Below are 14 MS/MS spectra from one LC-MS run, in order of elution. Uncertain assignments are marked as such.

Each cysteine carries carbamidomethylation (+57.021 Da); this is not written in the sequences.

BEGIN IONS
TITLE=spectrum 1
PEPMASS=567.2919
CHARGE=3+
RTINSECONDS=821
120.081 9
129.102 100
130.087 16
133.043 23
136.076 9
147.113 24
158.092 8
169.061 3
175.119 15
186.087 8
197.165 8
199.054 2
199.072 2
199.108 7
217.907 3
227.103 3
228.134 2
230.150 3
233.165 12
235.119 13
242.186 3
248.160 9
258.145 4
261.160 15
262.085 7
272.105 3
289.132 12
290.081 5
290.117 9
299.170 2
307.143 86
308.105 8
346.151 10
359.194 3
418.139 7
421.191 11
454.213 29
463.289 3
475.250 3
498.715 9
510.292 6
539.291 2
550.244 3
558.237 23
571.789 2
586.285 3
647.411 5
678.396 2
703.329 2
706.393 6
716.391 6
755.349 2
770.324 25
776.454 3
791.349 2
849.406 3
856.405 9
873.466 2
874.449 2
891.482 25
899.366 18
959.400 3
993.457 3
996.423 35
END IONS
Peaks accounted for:
y1: 147.113
y2: 248.160
y4: 539.291
y6: 755.349
y7: 856.405
y8: 993.457
b2: 242.186
b7: 706.393
y1-H2O: 129.102
y1-NH3: 130.087
y2-H2O: 230.150
y3-NH3: 359.194
b11-H2O^2: 571.789
Y immonium: 136.076
Top candidate: KLNAAAHHTSEYQTK picked at isotope +1
Posterior probability: 90%
Other contenders: -
Cleavages seen: 7 of 14
Stretches of unproven order: K1-L2, N3-H7, S10-E11, Y12-Q13

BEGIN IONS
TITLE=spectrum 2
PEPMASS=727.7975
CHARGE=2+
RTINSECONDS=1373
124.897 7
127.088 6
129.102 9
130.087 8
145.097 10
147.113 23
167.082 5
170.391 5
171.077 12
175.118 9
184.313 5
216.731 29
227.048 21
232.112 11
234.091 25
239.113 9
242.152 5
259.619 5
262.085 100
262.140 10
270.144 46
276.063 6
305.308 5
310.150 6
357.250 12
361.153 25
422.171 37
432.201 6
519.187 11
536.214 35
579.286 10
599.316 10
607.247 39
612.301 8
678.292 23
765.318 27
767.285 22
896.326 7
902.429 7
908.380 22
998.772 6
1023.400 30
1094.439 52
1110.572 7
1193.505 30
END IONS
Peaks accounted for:
y1: 147.113
y2: 262.140
y3: 422.171
y4: 536.214
y5: 607.247
y6: 678.292
y7: 765.318
y8: 908.380
y9: 1023.400
y10: 1094.439
y11: 1193.505
b2: 262.085
b3: 361.153
y1-H2O: 129.102
y1-NH3: 130.087
y4-NH3: 519.187
a2: 234.091
int CD: 276.063
Top candidate: TCVADE(+14.02)SAANCDK
Posterior probability: 90%
Other contenders: -
Cleavages seen: 11 of 12
Stretches of unproven order: T1-C2

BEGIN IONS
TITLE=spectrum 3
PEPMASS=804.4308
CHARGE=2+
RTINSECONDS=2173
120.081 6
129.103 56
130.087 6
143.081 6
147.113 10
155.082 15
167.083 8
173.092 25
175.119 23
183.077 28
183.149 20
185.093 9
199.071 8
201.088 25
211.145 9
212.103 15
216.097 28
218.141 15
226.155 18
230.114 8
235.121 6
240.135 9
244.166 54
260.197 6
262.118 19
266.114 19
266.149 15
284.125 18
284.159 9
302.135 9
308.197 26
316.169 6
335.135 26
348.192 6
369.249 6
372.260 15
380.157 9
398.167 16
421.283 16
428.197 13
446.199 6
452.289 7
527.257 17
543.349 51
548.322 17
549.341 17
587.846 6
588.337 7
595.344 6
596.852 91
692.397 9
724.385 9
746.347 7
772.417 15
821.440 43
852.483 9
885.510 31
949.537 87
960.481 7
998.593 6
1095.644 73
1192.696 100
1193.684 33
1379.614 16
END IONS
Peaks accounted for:
y1: 147.113
y2: 244.166
y3: 372.260
y6: 772.417
y7: 885.510
y8: 998.593
y9: 1095.644
y9^2: 548.322
y10: 1192.696
y10^2: 596.852
b2: 201.088
b3: 302.135
y1-H2O: 129.103
y1-NH3: 130.087
y2-H2O: 226.155
y10-H2O^2: 587.846
y10-NH3^2: 588.337
b2-H2O: 183.077
b3-H2O: 284.125
b4-H2O: 398.167
a2: 173.092
int PI-CO: 183.149
int PI: 211.145
int NP: 212.103
int TN: 216.097
int PPI: 308.197
int PPII: 421.283
int PIIQ: 452.289
int PPIIQ: 549.341
int PIIQE(+14.02): 595.344
int PPIIQE(+14.02): 692.397
int PIIQE(+14.02)E: 724.385
Top candidate: EATNPPIIQE(+14.02)EKPK
Posterior probability: 45%
Other contenders: EATNPPIIQEE(+14.02)KPK [45%]
Localization is not certain.

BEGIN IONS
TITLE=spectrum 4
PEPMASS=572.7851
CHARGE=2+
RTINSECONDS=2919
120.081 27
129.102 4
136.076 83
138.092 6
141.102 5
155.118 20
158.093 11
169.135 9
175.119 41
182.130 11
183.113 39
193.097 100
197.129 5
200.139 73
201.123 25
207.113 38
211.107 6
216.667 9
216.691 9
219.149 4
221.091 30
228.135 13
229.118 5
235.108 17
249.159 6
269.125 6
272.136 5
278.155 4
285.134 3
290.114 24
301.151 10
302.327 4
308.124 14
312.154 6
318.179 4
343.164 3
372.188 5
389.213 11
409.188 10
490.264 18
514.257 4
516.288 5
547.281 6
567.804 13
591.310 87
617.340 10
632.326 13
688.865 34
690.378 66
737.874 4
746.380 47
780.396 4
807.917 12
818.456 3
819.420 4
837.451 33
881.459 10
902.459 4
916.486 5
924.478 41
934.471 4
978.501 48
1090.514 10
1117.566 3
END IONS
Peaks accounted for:
y1: 175.119
y2: 318.179
y3: 389.213
y4: 490.264
y5: 591.310
y6: 690.378
y7: 837.451
y8: 924.478
b2: 221.091
b3: 308.124
y1-NH3: 158.093
y2-NH3: 301.151
y3-NH3: 372.188
b3-H2O: 290.114
a2: 193.097
int VT-H2O: 183.113
int VT: 201.123
int SF-CO: 207.113
int SF: 235.108
F immonium: 120.081
Y immonium: 136.076
Top candidate: GYSFVTTAE(+14.02)R
Posterior probability: 90%
Other contenders: -
Cleavages seen: 8 of 9
Stretches of unproven order: G1-Y2

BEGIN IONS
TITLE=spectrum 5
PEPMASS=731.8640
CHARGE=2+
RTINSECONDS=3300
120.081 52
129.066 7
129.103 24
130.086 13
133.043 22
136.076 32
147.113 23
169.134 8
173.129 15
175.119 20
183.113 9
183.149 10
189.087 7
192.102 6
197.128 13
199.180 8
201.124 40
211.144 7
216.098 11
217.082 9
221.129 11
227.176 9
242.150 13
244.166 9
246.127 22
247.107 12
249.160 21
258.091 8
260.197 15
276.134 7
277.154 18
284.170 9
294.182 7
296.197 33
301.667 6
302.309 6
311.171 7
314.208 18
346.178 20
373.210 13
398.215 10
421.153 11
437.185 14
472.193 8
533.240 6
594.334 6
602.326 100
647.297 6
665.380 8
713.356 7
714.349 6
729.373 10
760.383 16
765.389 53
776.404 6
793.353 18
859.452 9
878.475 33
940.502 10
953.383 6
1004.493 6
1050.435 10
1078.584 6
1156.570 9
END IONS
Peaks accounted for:
y1: 147.113
y2: 284.170
y3: 398.215
y6: 729.373
y8: 1004.493
b2: 129.066
b3: 242.150
y1-H2O: 129.103
y1-NH3: 130.086
y5-CH4SO: 594.334
y8-CH4SO: 940.502
y10-CH4SO: 1156.570
b4-H2O: 311.171
F immonium: 120.081
Top candidate: GALSEFQAM(+15.99)LNHK picked at isotope +1
Posterior probability: 90%
Other contenders: -
Cleavages seen: 7 of 12
Stretches of unproven order: G1-A2, S4-E5, F6-Q7, A8-L10

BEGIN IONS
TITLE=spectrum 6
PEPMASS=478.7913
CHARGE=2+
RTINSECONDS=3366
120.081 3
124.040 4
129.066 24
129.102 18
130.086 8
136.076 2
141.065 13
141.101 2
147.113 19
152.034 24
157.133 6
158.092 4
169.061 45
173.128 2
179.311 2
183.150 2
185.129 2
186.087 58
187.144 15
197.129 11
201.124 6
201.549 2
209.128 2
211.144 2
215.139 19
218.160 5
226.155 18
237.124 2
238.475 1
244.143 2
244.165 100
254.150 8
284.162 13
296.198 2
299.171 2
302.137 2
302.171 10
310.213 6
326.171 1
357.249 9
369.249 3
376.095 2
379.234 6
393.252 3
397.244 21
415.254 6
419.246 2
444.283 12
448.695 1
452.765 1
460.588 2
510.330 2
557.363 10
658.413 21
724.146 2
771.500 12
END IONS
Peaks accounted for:
y1: 147.113
y2: 244.165
y3: 357.249
y4: 444.283
y5: 557.363
y6: 658.413
y7: 771.500
b2: 186.087
b3: 299.171
y1-H2O: 129.102
y1-NH3: 130.086
y2-H2O: 226.155
b2-NH3: 169.061
a2: 158.092
int LS-CO: 173.128
int LP-CO: 183.150
int LT-CO: 187.144
int LT-H2O: 197.129
int LS: 201.124
int LP: 211.144
int LT: 215.139
int TLS-H2O: 284.162
int TLS: 302.171
int LTLS: 415.254
Top candidate: GQLTLSLPK
Posterior probability: 99%
Other contenders: -
Cleavages seen: 7 of 8
Specificity: one end was not made by the enzyme
Stretches of unproven order: G1-Q2

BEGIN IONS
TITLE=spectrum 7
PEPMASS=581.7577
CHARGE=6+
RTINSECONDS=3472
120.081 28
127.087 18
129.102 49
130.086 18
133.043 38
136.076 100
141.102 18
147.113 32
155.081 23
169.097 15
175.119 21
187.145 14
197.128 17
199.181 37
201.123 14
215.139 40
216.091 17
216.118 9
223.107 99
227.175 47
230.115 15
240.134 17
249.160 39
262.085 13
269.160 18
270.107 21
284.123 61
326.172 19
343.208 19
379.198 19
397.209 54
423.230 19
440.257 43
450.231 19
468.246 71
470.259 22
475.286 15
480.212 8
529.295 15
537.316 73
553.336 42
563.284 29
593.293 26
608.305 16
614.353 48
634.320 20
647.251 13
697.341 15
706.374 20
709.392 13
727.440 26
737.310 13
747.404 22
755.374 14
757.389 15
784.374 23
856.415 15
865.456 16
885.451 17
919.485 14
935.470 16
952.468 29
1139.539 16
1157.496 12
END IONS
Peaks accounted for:
y1: 175.119
y3: 343.208
y4: 440.257
y5: 537.316
y5^2: 269.160
y6: 697.341
y7: 784.374
y9: 952.468
b2: 230.115
b6: 647.251
y4-NH3: 423.230
b3-NH3: 284.123
C(cam) immonium: 133.043
Y immonium: 136.076
Top candidate: TQAGCEITCPVNSHYELCGPPCPASCPPPAR picked at isotope +2
Posterior probability: 85%
Other contenders: -
Cleavages seen: 9 of 30
Stretches of unproven order: T1-Q2, A3-E6, I7-C22, P23-A24, P29-A30

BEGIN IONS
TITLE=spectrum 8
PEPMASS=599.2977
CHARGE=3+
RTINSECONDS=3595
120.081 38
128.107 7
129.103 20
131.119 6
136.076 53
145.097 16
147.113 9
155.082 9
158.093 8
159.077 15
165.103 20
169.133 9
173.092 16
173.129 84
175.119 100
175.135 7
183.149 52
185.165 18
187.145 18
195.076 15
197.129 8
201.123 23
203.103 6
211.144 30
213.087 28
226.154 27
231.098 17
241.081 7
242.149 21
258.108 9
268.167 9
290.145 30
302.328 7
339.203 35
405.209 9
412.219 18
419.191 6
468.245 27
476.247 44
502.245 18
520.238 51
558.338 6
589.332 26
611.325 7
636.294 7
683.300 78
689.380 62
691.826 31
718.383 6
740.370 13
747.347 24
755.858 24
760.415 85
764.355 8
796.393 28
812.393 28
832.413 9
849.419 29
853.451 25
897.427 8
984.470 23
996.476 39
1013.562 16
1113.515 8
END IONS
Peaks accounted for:
y1: 175.119
y3: 405.209
y4: 476.247
y5: 589.332
y7: 832.413
y12^2: 691.826
y13^2: 755.858
y14^2: 812.393
b2: 173.092
b6: 636.294
b7: 764.355
y1-NH3: 158.093
y13-NH3^2: 747.347
b2-H2O: 155.082
b3-H2O: 268.167
b5-NH3: 468.245
a2: 145.097
Top candidate: ATLQAEQLSNELATER, carrying a sodium ion in place of a proton (+21.982 Da) at an undetermined site
Posterior probability: 90%
Other contenders: -

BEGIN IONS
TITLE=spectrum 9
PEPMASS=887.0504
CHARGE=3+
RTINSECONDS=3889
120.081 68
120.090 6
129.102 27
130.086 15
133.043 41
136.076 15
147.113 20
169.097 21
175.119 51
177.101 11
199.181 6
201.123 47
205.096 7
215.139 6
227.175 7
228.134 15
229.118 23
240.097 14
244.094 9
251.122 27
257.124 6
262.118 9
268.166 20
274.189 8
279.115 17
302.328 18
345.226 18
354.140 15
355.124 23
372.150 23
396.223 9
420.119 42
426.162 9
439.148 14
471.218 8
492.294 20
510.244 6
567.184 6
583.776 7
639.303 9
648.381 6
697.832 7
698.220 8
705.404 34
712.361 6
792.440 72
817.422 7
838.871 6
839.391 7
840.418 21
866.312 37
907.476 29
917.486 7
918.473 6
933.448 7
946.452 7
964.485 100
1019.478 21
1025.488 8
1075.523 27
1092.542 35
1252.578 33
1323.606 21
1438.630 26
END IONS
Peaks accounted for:
y1: 175.119
y2: 274.189
y3: 345.226
y4: 492.294
y6: 648.381
y7: 705.404
y8: 792.440
y9: 907.476
y10: 964.485
y11: 1092.542
y12: 1252.578
y13: 1323.606
y14: 1438.630
b2: 279.115
b3: 439.148
b6: 698.220
b8: 866.312
y11-NH3: 1075.523
y16-H2O^2: 838.871
a2: 251.122
int PA: 169.097
int VQ: 228.134
int QD: 244.094
int QQ: 257.124
int PAV: 268.166
int QQD: 372.150
int PAVQ: 396.223
int CSGD: 420.119
int VQQD: 471.218
F immonium: 120.081
C(cam) immonium: 133.043
Top candidate: MFCSGDPAVQQDACQGDSGGVFAVR
Posterior probability: 99%
Other contenders: -
Cleavages seen: 17 of 24
Specificity: one end was not made by the enzyme
Stretches of unproven order: M1-F2, S4-D6, P7-A8, V9-Q11, G20-V21

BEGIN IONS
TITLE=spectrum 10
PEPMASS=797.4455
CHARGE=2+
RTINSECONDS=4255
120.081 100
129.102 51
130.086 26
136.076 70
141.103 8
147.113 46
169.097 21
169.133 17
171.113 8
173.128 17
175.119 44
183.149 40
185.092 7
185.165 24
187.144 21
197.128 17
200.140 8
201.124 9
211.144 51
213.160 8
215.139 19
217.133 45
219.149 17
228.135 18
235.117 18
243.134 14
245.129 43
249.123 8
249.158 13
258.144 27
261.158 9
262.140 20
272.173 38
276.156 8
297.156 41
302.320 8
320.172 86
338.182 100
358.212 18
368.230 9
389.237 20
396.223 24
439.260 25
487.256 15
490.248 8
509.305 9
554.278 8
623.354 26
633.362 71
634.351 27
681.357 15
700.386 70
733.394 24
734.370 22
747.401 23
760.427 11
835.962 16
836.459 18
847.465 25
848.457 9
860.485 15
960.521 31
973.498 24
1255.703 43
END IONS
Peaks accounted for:
y1: 147.113
y2: 276.156
y3: 389.237
y5: 633.362
y6: 747.401
y7: 860.485
y11: 1255.703
b2: 201.124
b3: 338.182
b7: 733.394
b9: 960.521
y1-H2O: 129.102
y1-NH3: 130.086
y2-H2O: 258.144
b3-H2O: 320.172
a2: 173.128
int PAQ: 297.156
int PFL: 358.212
int PAQV: 396.223
int PFLE: 487.256
int PAQVL: 509.305
int PAQVLN: 623.354
F immonium: 120.081
Top candidate: SLHPAQVLNPFLEK picked at isotope +1
Posterior probability: 99%
Other contenders: -
Cleavages seen: 8 of 13
Stretches of unproven order: S1-L2, P4-V7, P10-F11

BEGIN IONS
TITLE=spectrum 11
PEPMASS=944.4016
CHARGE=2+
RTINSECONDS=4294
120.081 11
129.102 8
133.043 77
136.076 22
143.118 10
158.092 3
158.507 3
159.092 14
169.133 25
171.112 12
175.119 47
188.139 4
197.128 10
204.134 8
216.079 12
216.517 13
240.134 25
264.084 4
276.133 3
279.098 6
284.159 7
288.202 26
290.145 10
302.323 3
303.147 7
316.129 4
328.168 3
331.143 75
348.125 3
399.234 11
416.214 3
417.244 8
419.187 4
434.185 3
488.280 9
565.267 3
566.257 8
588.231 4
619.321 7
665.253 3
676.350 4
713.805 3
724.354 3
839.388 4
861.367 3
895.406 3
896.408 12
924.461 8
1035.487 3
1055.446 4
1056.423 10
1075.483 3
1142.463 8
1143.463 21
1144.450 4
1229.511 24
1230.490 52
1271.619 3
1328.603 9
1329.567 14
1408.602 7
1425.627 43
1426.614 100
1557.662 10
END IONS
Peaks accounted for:
y1: 175.119
y2: 290.145
y3: 419.187
y4: 566.257
y6: 839.388
y7: 896.408
y8: 1056.423
y9: 1143.463
y10: 1230.490
y11: 1329.567
y12: 1426.614
y12^2: 713.805
y13: 1557.662
b2: 171.112
b3: 331.143
y1-NH3: 158.092
y12-H2O: 1408.602
a2: 143.118
a3: 303.147
int PV-CO: 169.133
int PV: 197.128
int PVS: 284.159
int MPV: 328.168
F immonium: 120.081
C(cam) immonium: 133.043
Top candidate: GLCMPVSSCGCIFQ(+0.98)DR
Posterior probability: 99%
Other contenders: -
Cleavages seen: 13 of 15
Stretches of unproven order: G1-L2, C11-I12

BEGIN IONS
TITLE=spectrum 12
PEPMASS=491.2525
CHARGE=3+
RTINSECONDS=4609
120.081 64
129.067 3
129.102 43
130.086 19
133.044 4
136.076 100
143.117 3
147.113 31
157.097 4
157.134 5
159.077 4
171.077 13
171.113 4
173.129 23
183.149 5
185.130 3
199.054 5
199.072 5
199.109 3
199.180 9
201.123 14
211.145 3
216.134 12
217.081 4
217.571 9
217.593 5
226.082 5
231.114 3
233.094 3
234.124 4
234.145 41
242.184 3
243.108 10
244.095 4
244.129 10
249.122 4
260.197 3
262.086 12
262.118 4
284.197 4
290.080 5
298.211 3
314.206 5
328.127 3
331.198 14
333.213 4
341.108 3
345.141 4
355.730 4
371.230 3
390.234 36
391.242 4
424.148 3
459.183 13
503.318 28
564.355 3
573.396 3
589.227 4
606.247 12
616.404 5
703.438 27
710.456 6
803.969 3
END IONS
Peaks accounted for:
y1: 147.113
y2: 234.145
y3: 333.213
y4: 390.234
y5: 503.318
y6: 616.404
y7: 703.438
b2: 217.081
b3: 345.141
b4: 459.183
b5: 606.247
y1-H2O: 129.102
y1-NH3: 130.086
y2-H2O: 216.134
b2-H2O: 199.072
b5-NH3: 589.227
int LG-CO: 143.117
int GV: 157.097
int LG: 171.113
int SL-CO: 173.129
int SL: 201.123
int NF-CO: 234.124
int QN: 243.108
int DQ: 244.095
int GVS: 244.129
int NF: 262.118
int LLG: 284.197
int SLL: 314.206
int SLLG: 371.230
F immonium: 120.081
Y immonium: 136.076
Top candidate: TDQNFYSLLGVSK
Posterior probability: 99%
Other contenders: -
Cleavages seen: 11 of 12
Specificity: one end was not made by the enzyme
Stretches of unproven order: T1-D2

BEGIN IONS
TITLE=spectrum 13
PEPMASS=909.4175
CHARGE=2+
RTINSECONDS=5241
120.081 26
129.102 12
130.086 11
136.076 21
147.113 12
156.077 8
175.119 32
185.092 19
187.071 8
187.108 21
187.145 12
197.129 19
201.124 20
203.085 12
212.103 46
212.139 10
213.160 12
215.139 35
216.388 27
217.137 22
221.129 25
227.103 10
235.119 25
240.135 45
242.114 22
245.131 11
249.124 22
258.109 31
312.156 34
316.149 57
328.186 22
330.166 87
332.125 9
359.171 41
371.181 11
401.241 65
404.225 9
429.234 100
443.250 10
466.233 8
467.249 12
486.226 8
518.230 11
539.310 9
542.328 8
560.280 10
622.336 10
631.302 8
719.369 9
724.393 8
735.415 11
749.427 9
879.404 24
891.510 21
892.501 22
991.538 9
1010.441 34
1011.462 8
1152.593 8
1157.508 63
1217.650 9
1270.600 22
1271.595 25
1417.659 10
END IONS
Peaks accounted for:
y1: 175.119
y4: 404.225
y7: 719.369
y8: 879.404
y9: 1010.441
y10: 1157.508
y11: 1270.600
y12: 1417.659
F immonium: 120.081
y11+i: 1271.595
Top candidate: TSPNFLFMCSVESAAR picked at isotope +1
Posterior probability: 60%
Other contenders: TSPN(+0.98)FLFMCSVESAAR [35%]
The extra dalton could be deamidation or an isotope peak.

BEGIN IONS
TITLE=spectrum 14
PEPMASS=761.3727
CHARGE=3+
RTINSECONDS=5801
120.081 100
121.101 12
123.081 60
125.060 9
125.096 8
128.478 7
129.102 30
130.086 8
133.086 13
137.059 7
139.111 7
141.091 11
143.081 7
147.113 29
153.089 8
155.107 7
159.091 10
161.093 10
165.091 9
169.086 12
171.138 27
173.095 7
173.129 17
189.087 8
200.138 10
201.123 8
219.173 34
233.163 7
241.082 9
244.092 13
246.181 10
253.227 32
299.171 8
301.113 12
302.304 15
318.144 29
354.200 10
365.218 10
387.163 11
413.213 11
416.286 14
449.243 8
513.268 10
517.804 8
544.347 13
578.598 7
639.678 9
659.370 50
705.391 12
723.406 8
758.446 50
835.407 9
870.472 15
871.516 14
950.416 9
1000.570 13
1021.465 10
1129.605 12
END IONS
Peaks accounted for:
y1: 147.113
y2: 246.181
y4: 416.286
y5: 544.347
y6: 659.370
y7: 758.446
y8: 871.516
y9: 1000.570
y10: 1129.605
b2: 189.087
b4: 449.243
b8: 950.416
b9: 1021.465
y1-H2O: 129.102
y1-NH3: 130.086
b3-H2O: 318.144
a2: 161.093
int DQ: 244.092
int QGL: 299.171
int DQG: 301.113
int AWE: 387.163
F immonium: 120.081
W immonium: 159.091
Top candidate: STFLDAWEAMEELVDQGLVK picked at isotope +1
Posterior probability: 99%
Other contenders: -
Cleavages seen: 13 of 19
Stretches of unproven order: S1-T2, F3-L4, D5-E8, G17-L18

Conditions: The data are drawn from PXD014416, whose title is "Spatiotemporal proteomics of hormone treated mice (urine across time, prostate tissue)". Sampled organism(s): Mus musculus. Conditions of this sample: material: prostate; treatment: untreated; time: 8 weeks. Digestion: trypsin. Instrument: Q Exactive (fragmentation by HCD).